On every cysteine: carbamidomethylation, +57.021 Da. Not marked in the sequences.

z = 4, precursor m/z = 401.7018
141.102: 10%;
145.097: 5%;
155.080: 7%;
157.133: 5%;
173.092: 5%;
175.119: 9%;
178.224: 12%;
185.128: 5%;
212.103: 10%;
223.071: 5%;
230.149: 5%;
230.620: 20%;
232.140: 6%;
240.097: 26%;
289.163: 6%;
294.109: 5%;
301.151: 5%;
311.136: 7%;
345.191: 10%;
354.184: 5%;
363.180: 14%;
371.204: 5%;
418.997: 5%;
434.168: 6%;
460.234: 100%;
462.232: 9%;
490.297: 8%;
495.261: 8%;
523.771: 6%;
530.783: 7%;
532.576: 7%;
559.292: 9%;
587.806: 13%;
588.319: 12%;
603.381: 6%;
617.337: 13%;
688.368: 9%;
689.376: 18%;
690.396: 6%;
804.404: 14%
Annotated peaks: 175.119 y1 +R, 232.140 y2 +G, 363.180 y3 +M, 460.234 y4 +P, 230.620 y4²⁺, 689.376 y6 +TK, 345.191 y6²⁺, 804.404 y7 +D, 523.771 y8²⁺ +K[GG], 559.292 y9²⁺ +A, 587.806 y10²⁺ +G, 240.097 b2-H2O, 311.136 b3-H2O, 301.151 a3, 145.097 int AT-CO, 155.080 int AT-H2O, 173.092 int AT, 230.149 int TK, 371.204 int GAK[GG]
Potential peptides:
1. EQATGAK[GG]DTKPMGR (0.99)
PTMs: a diglycine remnant of ubiquitin on K7
Calculated mass: 1602.7784 Da
Precursor error: -0.2 ppm
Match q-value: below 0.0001
Protein match: Induced myeloid leukemia cell differentiation protein Mcl-1 (MCL1, Q07820)
Organism: Homo sapiens
Precursor neutral mass: 1602.778 Da
Stretches of unproven order: E1-T4, T9-K10

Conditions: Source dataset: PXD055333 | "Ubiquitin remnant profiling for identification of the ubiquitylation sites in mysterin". The sample comes from Homo sapiens. The peptides result from digestion with trypsin. Mass spectrometer Orbitrap Fusion Lumos, fragmentation HCD.